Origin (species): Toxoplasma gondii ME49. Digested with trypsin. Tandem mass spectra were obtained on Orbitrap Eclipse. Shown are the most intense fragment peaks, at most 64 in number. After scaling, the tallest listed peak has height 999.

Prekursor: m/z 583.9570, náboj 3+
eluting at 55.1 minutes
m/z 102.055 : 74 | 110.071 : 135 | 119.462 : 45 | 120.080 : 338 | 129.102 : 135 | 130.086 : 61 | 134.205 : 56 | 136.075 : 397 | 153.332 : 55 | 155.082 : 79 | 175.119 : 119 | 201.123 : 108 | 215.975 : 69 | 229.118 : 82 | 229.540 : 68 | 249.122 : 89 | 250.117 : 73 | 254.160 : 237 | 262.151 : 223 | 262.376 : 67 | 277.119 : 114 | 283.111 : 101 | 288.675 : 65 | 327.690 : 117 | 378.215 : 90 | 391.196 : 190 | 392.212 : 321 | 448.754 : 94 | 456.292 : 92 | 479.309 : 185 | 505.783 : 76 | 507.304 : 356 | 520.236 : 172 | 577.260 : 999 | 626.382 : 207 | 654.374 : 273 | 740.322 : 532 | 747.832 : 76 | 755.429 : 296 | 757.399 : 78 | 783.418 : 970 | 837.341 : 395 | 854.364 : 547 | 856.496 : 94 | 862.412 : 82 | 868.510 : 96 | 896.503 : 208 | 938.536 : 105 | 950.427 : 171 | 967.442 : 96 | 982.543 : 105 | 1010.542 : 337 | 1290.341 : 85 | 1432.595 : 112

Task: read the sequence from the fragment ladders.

Charge 3+ and m/z 583.9570 put the neutral mass of the precursor at 1748.849 Da.

y series from the C-terminal end, starting value H2O + H+ (19.018):
y1 175.119: +156.101 = R
y2 262.151: +87.032 = S
y3 391.196: +129.045 = E
y4 520.236: +129.040 = E
y5 577.260: +57.024 = G
y6 740.322: +163.062 = Y
y7 854.364: +114.042 = N
y8 967.442: +113.078 = L/I
Whole peptide (MH+) minus the last y ion: 782.41 = a gap of unknown composition

b ions, from the N-terminus, starting at a proton (1.007):
b2 254.160: +253.153 = a mass that would fit P + R
b? 507.304: +253.144 = a mass that would fit P + R
b? 654.374: +147.070 = F
b? 783.418: +129.044 = E
b? 896.503: +113.085 = L/I
b? 1010.542: +114.039 = N

Partial sequence: (253.153 Da)(253.144 Da)FELNYGEESR. L = Leu or Ile.

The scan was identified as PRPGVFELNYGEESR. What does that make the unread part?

253.153 Da is PR, whose residues add up to 253.154.
253.144 Da is PGV, whose residues add up to 253.143.
The whole peptide comes to 1748.848 Da, against 1748.849 measured.

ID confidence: 0.99
Fragment ions:
* 102.055 = imm. E
* 120.080 = imm. F
* 136.075 = imm. Y
* 155.082 = PG internal
* 175.119 = y1
* 249.122 = FE-CO internal
* 254.160 = b2
* 262.151 = y2
* 277.119 = FE internal
* 327.690 = b6 2+
* 391.196 = y3
* 392.212 = b7 2+
* 448.754 = b8 2+
* 479.309 = a5
* 507.304 = b5
* 520.236 = y4
* 577.260 = y5
* 626.382 = a6
* 654.374 = b6
* 740.322 = y6
* 783.418 = b7
* 837.341 = y7-NH3
* 854.364 = y7
* 868.510 = a8
* 896.503 = b8
* 950.427 = y8-NH3
* 967.442 = y8
* 982.543 = a9
* 1010.542 = b9